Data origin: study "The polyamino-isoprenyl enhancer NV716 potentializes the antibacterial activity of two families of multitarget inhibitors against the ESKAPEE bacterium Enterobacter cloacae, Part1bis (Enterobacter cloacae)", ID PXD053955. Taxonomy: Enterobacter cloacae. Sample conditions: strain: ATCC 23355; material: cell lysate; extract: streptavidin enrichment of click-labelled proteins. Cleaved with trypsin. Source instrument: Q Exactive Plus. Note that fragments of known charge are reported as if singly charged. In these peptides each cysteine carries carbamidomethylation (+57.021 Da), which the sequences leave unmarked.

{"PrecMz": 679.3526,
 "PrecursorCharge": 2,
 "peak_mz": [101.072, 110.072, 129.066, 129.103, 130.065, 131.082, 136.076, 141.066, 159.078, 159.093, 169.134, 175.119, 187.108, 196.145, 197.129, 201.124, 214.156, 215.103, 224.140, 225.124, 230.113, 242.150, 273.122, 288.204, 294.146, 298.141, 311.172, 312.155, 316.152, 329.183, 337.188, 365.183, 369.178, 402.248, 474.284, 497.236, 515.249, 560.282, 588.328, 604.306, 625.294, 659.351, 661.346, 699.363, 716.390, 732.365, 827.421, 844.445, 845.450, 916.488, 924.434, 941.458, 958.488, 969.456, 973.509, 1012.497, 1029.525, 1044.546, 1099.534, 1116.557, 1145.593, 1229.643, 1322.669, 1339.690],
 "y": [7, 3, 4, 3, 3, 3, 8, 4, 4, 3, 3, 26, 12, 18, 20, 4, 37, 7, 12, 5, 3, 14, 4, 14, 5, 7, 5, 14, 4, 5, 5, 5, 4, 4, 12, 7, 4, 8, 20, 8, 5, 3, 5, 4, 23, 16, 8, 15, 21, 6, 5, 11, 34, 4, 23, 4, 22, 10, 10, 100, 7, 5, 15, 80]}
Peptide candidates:
- QLSANQQNWLR (0.99)
Modifications: none | Elemental formula: C58H92N20O18 | Error: +0.6 ppm | Neutral mass: 1356.691 Da
Ion assignments: 101.072 a1; 131.082 internal SA-28; 141.066 internal SA-18; 159.078 internal SA; 159.093 imm(W); 175.119 y1; 201.124 internal LS; 214.156 a2; 224.140 b2-18; 225.124 b2-17; 242.150 b2; 273.122 internal SAN; 288.204 y2; 311.172 b3-18; 312.155 b3-17; 329.183 b3; 474.284 y3; 497.236 b5-17; 588.328 y4; 625.294 b6-17; 699.363 y5-17; 716.390 y5; 827.421 y6-17; 844.445 y6; 941.458 y7-17; 958.488 y7; 1012.497 y8-17; 1029.525 y8; 1099.534 y9-17; 1116.557 y9; 1229.643 y10